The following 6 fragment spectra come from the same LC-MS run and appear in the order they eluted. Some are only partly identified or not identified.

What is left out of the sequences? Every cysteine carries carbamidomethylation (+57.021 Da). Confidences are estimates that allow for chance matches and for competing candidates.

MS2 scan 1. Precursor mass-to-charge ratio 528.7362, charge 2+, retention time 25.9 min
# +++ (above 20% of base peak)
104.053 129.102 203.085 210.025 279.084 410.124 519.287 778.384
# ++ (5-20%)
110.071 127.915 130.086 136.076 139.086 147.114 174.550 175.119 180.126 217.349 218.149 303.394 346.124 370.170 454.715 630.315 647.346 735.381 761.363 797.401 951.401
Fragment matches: 104.053 M immonium; 129.102 y1-H2O; 130.086 y1-NH3; 147.114 y1; 218.149 y2; 279.084 b2; 346.124 b3-CH4SO; 410.124 b3; 519.287 y5; 630.315 y6-NH3; 647.346 y6; 761.363 y7-NH3; 778.384 y7
Interpretation: MM(ox)MQSGR(cit)AK (confidence 50%); else M(ox)MMQSGR(cit)AK (confidence 40%)
These differ only in where the modification sits.

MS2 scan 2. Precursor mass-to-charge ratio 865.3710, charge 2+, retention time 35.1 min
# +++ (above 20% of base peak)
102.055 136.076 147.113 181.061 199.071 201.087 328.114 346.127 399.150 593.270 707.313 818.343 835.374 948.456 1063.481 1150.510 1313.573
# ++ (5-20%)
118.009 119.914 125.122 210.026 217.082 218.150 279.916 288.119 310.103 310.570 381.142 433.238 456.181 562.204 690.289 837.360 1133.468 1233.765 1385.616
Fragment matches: 102.055 a1; 136.076 Y immonium; 147.113 y1; 199.071 b2-H2O; 201.087 int EA; 217.082 b2; 218.150 y2; 288.119 int SEA; 328.114 b3-H2O; 346.127 b3; 399.150 b4-H2O; 433.238 y4; 593.270 y5; 690.289 y6-NH3; 707.313 y6; 818.343 y7-NH3; 835.374 y7; 948.456 y8; 1063.481 y9; 1150.510 y10; 1313.573 y11
Interpretation: ESEAYSN(deam)LQNCTNAK (confidence 99%)

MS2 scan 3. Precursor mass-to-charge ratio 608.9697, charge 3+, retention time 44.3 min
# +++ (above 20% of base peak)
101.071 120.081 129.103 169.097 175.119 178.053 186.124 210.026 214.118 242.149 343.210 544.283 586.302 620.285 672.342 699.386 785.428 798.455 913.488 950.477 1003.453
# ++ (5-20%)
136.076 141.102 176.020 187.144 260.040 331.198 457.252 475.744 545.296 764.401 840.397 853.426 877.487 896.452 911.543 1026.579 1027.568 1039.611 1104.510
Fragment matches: 120.081 F immonium; 129.103 y1-H2O; 186.124 a2; 214.118 b2; 331.198 y3; 475.744 y8(2+); 620.285 int PSFCK; 853.426 y7; 950.477 y8
Interpretation: NVNATEFVPSFCKPSK (confidence 90%)

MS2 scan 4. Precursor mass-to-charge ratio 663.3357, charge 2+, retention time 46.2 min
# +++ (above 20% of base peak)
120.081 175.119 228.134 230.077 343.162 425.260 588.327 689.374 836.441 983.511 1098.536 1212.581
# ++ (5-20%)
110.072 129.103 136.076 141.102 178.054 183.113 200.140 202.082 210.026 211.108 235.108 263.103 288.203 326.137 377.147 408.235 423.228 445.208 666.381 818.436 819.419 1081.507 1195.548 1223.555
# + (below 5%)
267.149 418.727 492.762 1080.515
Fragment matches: 110.072 H immonium; 120.081 F immonium; 136.076 Y immonium; 175.119 y1; 200.140 a2; 202.082 int ND-CO; 211.108 b2-NH3; 228.134 b2; 230.077 int ND; 235.108 int DF-CO; 263.103 int DF; 288.203 y2; 326.137 b3-NH3; 343.162 b3; 377.147 int NDF; 408.235 y3-NH3; 418.727 y6(2+); 425.260 y3; 588.327 y4; 689.374 y5; 818.436 y6-H2O; 819.419 y6-NH3; 836.441 y6; 983.511 y7; 1081.507 y8-NH3; 1098.536 y8; 1195.548 y9-NH3; 1212.581 y9
Interpretation: INDFFTYHIR (confidence 99%)

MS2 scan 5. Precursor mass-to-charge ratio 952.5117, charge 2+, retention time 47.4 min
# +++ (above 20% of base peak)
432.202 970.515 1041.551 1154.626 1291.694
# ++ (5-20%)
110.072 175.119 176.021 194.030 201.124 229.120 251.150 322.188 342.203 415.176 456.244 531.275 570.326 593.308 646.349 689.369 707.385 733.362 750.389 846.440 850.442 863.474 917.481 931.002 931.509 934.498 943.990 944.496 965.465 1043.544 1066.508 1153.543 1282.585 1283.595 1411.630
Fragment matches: 110.072 H immonium; 175.119 y1; 201.124 a2; 229.120 b2; 251.150 int HI; 322.188 int HIA; 342.203 b3; 415.176 y3-NH3; 432.202 y3; 456.244 b4; 531.275 y4; 646.349 y12(2+); 733.362 b6-NH3; 750.389 b6; 846.440 b7-NH3; 863.474 b7; 917.481 b8-NH3; 943.990 precursor-NH3(2+); 944.496 precursor-NH3(2+) isotope; 970.515 y9; 1041.551 y10; 1154.626 y11; 1291.694 y12
Interpretation: DLINR(cit)HIAPGTALVPCR (confidence 90%)

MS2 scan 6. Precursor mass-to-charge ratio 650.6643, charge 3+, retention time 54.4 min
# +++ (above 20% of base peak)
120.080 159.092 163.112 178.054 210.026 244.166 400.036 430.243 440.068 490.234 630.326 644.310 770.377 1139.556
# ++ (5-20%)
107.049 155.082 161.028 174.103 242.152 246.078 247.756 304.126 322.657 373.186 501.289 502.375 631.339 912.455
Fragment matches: 120.080 F immonium; 159.092 W immonium; 242.152 b2; 244.166 y2; 373.186 int PGFA; 430.243 y3; 490.234 b4; 501.289 y4; 630.326 y5; 644.310 b6
Interpretation: IQTM(ox)PGFASTLREAWPK via the M+1 peak (confidence 50%); else IQ(deam)TM(ox)PGFASTLREAWPK (confidence 10%)
The extra dalton could be deamidation or an isotope peak.

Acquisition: Digestion of the proteins employed trypsin. The instrument was Q Exactive, and the fragmentation method was HCD.